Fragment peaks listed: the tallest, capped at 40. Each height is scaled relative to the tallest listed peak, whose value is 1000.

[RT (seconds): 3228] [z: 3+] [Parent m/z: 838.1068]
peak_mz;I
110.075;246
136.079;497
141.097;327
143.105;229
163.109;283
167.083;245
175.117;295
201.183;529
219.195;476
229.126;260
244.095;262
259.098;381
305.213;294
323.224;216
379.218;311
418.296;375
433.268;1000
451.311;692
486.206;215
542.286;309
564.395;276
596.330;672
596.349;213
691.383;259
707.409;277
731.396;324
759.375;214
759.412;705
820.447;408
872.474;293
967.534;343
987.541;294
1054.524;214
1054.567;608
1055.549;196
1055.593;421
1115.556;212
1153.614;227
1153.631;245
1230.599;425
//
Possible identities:
  [iTRAQ8plex]-QYYLDGADEVSFLNITGFR	99%
Modifications: an iTRAQ 8-plex tag on the N-terminus | Elemental formula: C108[13C]7H170N27[15N]O35 | Calculated monoisotopic mass: 2511.2589 Da | Share of listed intensity explained: 36% | Cleavages seen: 10 of 18 | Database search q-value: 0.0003 | Neutral mass: 2511.299 Da | Stretches of unproven order: Y3-L4, D5-A7, L13-F18
Matched peaks:
175.117: y1
305.213: cleaved tag
433.268: b1
596.330: b2
731.396: a3
820.447: y7
872.474: b4
967.534: y8
1054.567: y9
1115.556: b7
1153.631: y10
1230.599: b8

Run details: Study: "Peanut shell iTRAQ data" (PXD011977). Biological source: Arachis hypogaea. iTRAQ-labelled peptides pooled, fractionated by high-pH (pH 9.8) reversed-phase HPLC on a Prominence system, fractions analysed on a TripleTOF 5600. Conditions of this sample: run type: fraction series; material: shell; extract: high-pH reversed-phase peptide fraction; itraq channels: mixed treatment conditions. The digestion used trypsin. MS used: TripleTOF 5600.